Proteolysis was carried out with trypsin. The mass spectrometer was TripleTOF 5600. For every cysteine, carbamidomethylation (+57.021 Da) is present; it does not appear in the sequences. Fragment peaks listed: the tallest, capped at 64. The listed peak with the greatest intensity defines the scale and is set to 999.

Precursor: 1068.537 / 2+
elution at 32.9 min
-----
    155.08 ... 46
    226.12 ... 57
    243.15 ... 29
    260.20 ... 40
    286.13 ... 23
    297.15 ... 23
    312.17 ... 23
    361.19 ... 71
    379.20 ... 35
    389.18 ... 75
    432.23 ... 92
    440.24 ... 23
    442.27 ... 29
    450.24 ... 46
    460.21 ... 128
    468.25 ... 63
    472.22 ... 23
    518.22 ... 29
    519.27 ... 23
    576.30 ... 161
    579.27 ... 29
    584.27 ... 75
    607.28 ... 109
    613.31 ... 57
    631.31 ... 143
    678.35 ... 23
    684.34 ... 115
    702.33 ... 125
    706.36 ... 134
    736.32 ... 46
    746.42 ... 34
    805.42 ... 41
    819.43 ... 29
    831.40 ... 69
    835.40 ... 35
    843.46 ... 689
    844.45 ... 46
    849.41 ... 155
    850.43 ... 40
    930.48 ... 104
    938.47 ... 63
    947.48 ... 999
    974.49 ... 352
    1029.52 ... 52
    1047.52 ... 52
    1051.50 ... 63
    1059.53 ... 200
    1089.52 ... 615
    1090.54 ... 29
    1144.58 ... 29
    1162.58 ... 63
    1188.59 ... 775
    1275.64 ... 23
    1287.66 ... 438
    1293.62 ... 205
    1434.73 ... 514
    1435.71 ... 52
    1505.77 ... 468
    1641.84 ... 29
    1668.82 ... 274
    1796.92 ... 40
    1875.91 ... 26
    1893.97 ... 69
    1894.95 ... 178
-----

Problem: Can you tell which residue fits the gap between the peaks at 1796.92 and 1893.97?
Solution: They sit 97.05 apart, and that matches proline (P) (residue mass 97.05).

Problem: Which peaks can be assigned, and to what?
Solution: 155.08: int(PG), 260.20: y2, 379.20: b4-H2O, 389.18: int(PGAY), 450.24: b5-H2O, 468.25: b5, 519.27: y5, 576.30: y6, 613.31: b6-H2O, 631.31: b6, 684.34: b7-H2O, 746.42: y8, 831.40: b8-H2O, 843.46: y9, 849.41: b8, 930.48: b9-H2O, 938.47: y19-H2O^2, 947.48: y19^2, 974.49: y10, 1029.52: b10-H2O, 1059.53: precursor-H2O^2, 1089.52: y11, 1144.58: b11-H2O, 1162.58: b11, 1188.59: y12, 1287.66: y13, 1293.62: b12, 1434.73: y14, 1505.77: y15, 1668.82: y16, 1796.92: y18, 1875.91: y19-H2O, 1893.97: y19

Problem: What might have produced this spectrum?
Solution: {"ELPGAYAFVVDMPGLGSGDIK": "firm, 99%"}

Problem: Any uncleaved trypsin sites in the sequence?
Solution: No missed sites.

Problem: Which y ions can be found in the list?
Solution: y2, y5, y6, y8, y9, y10, y11, y12, y13, y14, y15, y16, y18 and y19.

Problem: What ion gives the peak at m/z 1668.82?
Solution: Ion: y16. m/z: 1668.82. Corresponds to the last 16 residues (YAFVVDMPGLGSGDIK), charge 1+.